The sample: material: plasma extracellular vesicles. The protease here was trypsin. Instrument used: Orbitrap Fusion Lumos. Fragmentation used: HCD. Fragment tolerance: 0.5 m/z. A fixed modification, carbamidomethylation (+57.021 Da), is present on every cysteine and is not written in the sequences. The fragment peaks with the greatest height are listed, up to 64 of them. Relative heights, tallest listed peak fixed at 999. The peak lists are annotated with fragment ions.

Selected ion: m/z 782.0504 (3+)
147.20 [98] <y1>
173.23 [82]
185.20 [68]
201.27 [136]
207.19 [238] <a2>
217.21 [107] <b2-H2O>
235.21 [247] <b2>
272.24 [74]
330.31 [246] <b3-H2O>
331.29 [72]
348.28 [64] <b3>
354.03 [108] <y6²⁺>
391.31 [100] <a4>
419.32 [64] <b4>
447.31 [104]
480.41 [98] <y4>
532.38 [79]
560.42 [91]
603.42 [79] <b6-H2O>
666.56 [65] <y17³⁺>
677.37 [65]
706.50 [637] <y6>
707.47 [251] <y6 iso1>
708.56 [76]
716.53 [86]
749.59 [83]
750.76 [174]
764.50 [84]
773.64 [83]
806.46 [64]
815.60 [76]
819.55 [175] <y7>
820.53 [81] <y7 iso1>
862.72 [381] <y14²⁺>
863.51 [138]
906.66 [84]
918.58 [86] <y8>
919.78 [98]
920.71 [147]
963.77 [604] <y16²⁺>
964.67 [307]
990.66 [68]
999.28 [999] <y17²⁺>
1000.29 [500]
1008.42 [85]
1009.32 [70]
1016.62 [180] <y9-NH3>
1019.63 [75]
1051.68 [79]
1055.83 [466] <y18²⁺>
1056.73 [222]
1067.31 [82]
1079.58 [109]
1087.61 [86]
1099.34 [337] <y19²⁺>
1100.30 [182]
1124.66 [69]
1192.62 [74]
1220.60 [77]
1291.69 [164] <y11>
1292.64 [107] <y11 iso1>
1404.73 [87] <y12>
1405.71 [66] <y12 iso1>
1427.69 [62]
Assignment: FSIASDYRLEEDVLPEM(diox)GIK
Confidence: highly likely, 90%
Modifications: dioxidation on M17
Chemical formula: C103H162N24O36S
Matched intensity: 60%
Bonds covered: 12 of 19
Measured neutral mass: 2343.129 Da